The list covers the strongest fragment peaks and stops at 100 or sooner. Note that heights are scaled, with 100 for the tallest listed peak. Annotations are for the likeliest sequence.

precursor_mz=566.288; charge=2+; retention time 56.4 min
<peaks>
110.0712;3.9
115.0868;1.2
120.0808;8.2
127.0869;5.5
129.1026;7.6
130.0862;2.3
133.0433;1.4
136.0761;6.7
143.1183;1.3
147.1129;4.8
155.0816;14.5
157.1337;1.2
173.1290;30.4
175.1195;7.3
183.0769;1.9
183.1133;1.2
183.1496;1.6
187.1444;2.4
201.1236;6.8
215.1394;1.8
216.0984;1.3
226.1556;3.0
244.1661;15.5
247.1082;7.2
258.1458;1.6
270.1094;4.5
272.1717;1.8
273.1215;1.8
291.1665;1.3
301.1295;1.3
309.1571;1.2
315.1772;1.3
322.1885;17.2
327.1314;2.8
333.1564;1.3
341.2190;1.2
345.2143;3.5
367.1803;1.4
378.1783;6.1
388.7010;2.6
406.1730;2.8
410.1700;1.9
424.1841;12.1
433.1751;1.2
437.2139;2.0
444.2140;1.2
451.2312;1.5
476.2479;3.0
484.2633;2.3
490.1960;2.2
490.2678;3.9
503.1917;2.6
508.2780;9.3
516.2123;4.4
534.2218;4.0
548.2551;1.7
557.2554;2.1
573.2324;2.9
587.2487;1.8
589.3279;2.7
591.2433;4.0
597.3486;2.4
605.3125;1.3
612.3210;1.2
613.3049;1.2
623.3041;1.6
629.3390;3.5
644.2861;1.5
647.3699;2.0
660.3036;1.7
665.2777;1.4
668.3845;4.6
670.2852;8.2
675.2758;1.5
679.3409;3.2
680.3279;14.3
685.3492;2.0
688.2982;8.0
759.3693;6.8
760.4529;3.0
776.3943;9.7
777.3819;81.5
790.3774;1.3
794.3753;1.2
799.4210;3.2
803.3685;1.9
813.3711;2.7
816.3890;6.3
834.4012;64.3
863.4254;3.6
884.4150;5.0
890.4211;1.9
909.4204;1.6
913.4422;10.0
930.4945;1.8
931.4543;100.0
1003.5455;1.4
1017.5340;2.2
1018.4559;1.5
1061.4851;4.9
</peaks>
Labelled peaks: 147.1129: y1 +K, 244.1661: y2 +P, 345.2143: y3 +T, 508.2780: y4 +Y, 623.3041: y5 +D, 680.3279: y6 +G, 777.3819: y7 +P, 834.4012: y8 +G, 931.4543: y9 +P, 201.1236: b2 +SL, 129.1026: y1-H2O, 130.0862: y1-NH3, 226.1556: y2-H2O, 490.2678: y4-H2O, 759.3693: y7-H2O, 816.3890: y8-H2O, 913.4422: y9-H2O, 183.1133: b2-H2O, 173.1290: a2, 127.0869: internal-PG-CO, 155.0816: internal-PG, 270.1094: internal-PGD, 309.1571: internal-PGPG, 327.1314: internal-GPGD, 424.1841: internal-PGPGD, 433.1751: internal-PGDY, 534.2218: internal-PGDYT, 587.2487: internal-PGPGDY, 136.0761: Y immonium
Possible peptides:
1. SLPGPGDYTPK (firm)
Chemical formula: C51H78N12O17 | Theoretical neutral mass: 1130.5608 Da | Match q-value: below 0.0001 | Precursor neutral mass: 1130.561 Da
Apparently also in the isolation window: EGFMALAHTR, charge 2, m/z 566.78; its peaks: 175.1195: y1, 484.2633: y4, 597.3486: y5, 668.3845: y6, 799.4210: y7

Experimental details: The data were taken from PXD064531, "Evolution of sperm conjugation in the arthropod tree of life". Sample conditions: organism: Cuerna striata; material: spermatostyles (pooled from several males); extract: SDS-PAGE gel slice, in-gel tryptic digest; fraction: gel slice 3. The sample was digested using trypsin. The mass spectrometer used for acquisition was Orbitrap Fusion Lumos.